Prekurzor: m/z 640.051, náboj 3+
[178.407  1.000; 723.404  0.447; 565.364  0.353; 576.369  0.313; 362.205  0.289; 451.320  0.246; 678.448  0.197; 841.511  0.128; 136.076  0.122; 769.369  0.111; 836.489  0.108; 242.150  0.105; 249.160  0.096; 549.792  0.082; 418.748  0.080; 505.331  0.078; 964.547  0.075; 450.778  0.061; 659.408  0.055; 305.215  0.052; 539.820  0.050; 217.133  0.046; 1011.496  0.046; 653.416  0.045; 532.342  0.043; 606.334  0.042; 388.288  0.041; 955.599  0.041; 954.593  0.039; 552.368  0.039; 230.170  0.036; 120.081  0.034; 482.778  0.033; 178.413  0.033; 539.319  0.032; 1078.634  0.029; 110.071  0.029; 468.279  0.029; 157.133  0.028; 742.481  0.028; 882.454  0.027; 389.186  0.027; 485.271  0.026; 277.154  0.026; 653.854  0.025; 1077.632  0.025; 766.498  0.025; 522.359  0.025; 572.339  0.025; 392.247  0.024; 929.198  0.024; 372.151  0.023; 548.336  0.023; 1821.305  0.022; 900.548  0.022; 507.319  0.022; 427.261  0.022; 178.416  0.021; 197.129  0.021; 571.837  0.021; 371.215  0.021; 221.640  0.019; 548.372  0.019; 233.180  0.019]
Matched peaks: y1 +K[TMTpro] (451.320) | y2 +N (565.364) | y3 +I (678.448) | y4 +Y (841.511) | y5 +L (954.593) | b1 +[TMTpro]-S (392.247) | b2 +L (505.331) | b3 +A (576.369) | b4 +M[Oxidation] (723.404) | b5 +L (836.489) | b6 +Q (964.547) | b7 +L (1077.632) | y2-NH3 (548.336) | b4-CH4SO (659.408) | b6-CH4SO (900.548) | a3 (548.372) | int LQ (242.150) | int LY-CO (249.160) | int LY (277.154) | int M[Oxidation]LQ (389.186) | imm(Y) (136.076) | intact tag (305.215) | y5 isotope (955.599) | b7 isotope (1078.634)
Peptide: [TMTpro]-SLAM[Oxidation]LQLYINK[TMTpro] 99%
Modifications: a TMTpro tag on the N-terminus, oxidation on M4 and a TMTpro tag on K11 | Elemental formula: C75[13C]14H150N16[15N]4O23S | Calculated monoisotopic mass: 1917.1255 Da | Matched intensity: 50% | Bonds covered: 10 of 10 | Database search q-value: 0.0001 | Protein: Glomulin (GLMN, Q92990) | Protein positions: 384-394 | Measured neutral mass: 1917.131 Da | Residues the ladder does not order: none

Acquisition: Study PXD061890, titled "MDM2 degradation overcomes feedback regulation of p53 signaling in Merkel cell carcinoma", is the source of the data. Organism of origin: Homo sapiens. Digested with trypsin. The mass spectrometer used was Orbitrap Fusion Lumos, with HCD as the fragmentation method.